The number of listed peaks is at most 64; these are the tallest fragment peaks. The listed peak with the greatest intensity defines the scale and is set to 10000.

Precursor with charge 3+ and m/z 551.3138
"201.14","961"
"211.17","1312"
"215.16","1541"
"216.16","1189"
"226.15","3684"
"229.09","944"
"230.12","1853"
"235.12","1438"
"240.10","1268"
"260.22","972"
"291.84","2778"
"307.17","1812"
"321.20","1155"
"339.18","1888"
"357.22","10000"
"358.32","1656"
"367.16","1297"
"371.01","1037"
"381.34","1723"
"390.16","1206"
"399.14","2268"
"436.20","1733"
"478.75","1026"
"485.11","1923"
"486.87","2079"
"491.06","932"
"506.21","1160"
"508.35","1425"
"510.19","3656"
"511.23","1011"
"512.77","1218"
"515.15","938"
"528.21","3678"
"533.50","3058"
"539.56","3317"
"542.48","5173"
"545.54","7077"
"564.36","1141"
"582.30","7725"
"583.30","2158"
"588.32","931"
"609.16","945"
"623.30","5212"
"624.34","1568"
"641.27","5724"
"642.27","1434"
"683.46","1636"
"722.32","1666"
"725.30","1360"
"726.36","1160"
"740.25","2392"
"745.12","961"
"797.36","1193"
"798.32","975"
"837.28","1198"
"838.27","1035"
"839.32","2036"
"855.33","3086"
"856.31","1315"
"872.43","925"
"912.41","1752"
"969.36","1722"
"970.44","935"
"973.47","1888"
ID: EAK(+70.04)ELVDNTPKPLK
Posterior probability: 0.90
Calculated monoisotopic mass: 1650.9192 Da
Precursor mass error: +0.2 ppm
Share of listed intensity explained: 56%
Bonds covered: 8 of 13
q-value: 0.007
Protein match: Large ribosomal subunit protein bL12 (rplL, P02394)
Taxon: Bacillus subtilis
Order not fixed by the main ion series: E1-E4, P10-K11, L13-K14
Explained peaks: 260.22 = y2 | 357.22 = y3 | 582.30 = y5 | 683.46 = y6 | 797.36 = y7 | 912.41 = y8 | 506.21 = y9++ | 528.21 = b4 | 641.27 = b5 | 321.20 = b5++ | 740.25 = b6 | 855.33 = b7 | 969.36 = b8 | 339.18 = y3-H2O | 510.19 = b4-H2O | 623.30 = b5-H2O | 722.32 = b6-H2O | 399.14 = b3 or y7++ | 485.11 = b8++ or y4 | 545.54 = prec-H2O+++ | 358.32 = y3 M+1 | 511.23 = b4-H2O M+1 | 583.30 = y5 M+1 | 624.34 = b5-H2O M+1 | 642.27 = b5 M+1 | 856.31 = b7 M+1 | 970.44 = b8 M+1

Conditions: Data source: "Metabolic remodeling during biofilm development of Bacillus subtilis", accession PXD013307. Origin (species): Bacillus subtilis subsp. subtilis NCIB 3610 = ATCC 6051 = DSM 10. The sample: strain: NCIB 3610; material: pellicle biofilm cells; time: 32 h. Digested with trypsin. These are HCD spectra. Low-resolution MS/MS; allow 0.5 m/z on fragment masses.